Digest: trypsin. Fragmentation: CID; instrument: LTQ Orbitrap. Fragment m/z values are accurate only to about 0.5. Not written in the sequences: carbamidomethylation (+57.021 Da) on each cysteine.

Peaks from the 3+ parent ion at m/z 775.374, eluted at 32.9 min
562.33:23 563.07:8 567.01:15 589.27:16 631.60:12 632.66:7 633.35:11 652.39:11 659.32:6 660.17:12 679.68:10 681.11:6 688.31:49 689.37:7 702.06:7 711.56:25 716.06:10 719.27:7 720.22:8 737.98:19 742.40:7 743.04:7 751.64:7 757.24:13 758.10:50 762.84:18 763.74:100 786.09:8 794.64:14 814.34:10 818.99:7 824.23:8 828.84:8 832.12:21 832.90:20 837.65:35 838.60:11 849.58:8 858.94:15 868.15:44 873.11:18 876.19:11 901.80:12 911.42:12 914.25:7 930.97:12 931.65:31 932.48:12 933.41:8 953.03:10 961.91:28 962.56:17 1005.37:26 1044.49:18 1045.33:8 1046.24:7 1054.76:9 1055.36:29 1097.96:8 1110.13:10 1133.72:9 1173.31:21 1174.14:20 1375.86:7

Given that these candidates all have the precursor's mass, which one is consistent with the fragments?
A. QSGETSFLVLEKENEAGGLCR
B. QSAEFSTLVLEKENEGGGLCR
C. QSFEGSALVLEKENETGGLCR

The answer is A, QSGETSFLVLEKENEAGGLCR. Looking at matched b and y ions, we get 17 for A, 6 for B and 2 for C.

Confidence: fairly confident, 90%
Peak assignments: 562.33: y5, 633.35: y6, 688.31: y12 2+, 716.06: b13-H2O 2+, 719.27: b7-H2O, 737.98: y13 2+, 794.64: y14 2+, 837.65: b15-H2O 2+, 868.15: y15 2+, 873.11: b16-H2O 2+, 911.42: y16 2+, 961.91: y17 2+, 1005.37: y9, 1055.36: y19 2+, 1133.72: y10, 1375.86: y12